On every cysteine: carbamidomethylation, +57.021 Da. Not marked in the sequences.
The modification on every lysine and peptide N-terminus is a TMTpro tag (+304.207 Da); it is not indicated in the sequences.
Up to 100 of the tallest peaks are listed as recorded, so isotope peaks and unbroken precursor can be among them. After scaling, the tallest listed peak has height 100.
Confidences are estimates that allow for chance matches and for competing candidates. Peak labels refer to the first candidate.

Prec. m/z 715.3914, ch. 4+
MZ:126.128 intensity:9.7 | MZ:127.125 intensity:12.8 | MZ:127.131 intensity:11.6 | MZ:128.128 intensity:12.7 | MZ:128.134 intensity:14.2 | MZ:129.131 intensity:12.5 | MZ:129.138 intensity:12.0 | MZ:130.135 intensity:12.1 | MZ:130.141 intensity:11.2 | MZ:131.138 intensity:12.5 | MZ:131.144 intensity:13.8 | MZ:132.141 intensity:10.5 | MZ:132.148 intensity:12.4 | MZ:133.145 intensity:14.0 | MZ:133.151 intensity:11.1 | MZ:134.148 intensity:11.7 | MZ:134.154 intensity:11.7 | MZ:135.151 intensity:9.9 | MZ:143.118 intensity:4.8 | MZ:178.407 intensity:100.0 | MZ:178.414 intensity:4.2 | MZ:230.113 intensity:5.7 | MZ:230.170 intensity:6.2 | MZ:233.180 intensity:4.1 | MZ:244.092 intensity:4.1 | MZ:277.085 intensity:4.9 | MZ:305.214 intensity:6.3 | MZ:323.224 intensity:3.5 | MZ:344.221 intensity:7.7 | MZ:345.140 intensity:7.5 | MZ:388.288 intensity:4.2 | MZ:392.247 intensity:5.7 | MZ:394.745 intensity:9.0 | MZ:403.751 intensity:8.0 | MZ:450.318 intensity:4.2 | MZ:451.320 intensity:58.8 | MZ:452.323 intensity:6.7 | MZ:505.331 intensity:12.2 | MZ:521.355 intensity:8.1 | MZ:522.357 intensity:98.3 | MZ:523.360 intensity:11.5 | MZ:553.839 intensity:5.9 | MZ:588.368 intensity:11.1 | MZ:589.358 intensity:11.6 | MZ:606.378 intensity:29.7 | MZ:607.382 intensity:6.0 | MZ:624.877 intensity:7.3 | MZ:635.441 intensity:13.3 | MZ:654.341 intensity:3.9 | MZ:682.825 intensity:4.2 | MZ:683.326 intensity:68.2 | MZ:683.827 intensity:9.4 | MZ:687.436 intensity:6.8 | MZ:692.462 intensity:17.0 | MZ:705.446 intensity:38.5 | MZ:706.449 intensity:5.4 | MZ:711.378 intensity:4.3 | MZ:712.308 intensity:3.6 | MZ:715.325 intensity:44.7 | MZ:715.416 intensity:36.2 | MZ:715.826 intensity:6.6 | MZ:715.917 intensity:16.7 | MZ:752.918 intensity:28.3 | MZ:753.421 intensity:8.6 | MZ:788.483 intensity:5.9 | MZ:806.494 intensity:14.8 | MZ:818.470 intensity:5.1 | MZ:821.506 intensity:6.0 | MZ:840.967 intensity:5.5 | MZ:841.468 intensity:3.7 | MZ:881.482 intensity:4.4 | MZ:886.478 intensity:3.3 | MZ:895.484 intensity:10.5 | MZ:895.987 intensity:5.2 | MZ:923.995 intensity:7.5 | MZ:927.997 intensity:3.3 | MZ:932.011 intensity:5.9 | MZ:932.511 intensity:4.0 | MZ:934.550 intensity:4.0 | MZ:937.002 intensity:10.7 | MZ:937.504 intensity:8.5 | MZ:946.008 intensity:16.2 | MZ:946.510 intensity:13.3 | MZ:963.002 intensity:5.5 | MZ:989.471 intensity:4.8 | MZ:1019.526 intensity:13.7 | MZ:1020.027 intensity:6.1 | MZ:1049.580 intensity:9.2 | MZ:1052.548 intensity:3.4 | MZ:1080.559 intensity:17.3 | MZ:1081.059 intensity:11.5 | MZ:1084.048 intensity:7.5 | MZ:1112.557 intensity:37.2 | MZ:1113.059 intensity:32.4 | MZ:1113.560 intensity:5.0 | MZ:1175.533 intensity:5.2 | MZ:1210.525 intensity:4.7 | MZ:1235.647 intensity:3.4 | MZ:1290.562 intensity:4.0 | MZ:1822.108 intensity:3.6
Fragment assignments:
y1	451.320
y2	522.357
y3	635.441
y4	692.462
y5	821.506
y13++	840.967
y15++	963.002
b1	392.247
b2	505.331
b3	606.378
b4	705.446
b5	806.494
b6	934.550
b7	1049.580
b9	1235.647
b11++	752.918
b14++	895.484
b15++	946.008
b16++	1019.526
b17++	1084.048
b18++	1112.557
b3-H2O	588.368
b4-H2O	687.436
b5-H2O	788.483
b14-H2O++	886.478
b15-H2O++	937.002
int TQ	230.113
int QD	244.092
int M[+15.9949]E	277.085
int TQD	345.140
cleaved tag	305.214
reporter	126.128
reporter	127.125
reporter	127.131
reporter	128.128
reporter	128.134
reporter	129.131
reporter	129.138
reporter	130.135
reporter	130.141
reporter	131.138
reporter	131.144
reporter	132.141
reporter	132.148
reporter	133.145
reporter	133.151
reporter	134.148
reporter	134.154
reporter	135.151
y1 iso1	452.323
y2 iso1	523.360
b3 iso1	607.382
b4 iso1	706.449
b11++ iso1	753.421
y13++ iso1	841.468
b14++ iso1	895.987
b15-H2O++ iso1	937.504
b15++ iso1	946.510
b16++ iso1	1020.027
b18++ iso1	1113.059
b18++ iso2	1113.560
Putative IDs:
* SITVTQDEGIRPSTTM[+15.9949]EGLAK [confident]
Modified residues: oxidation on M16
Chemical formula: C109[13C]14H210N28[15N]4O42S
Theoretical neutral mass: 2857.5352 Da
Precursor error: +0.4 ppm
Backbone bonds with an ion: 17 of 20
Order taken from the database: I10-R11, P12-T14

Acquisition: Species of origin: Homo sapiens. Recorded for this sample: strain: HCT116; material: cell lysate; extract: soluble fraction after 48-58 °C heat gradient; multiplexed treatments: water control, O-acetyl-ADP-ribose, ADP-ribose, nicotinamide, NAD, AMP (1 mM each). Proteolysis was carried out with trypsin. The mass spectrometer used was Orbitrap Fusion Lumos, with HCD as the fragmentation method.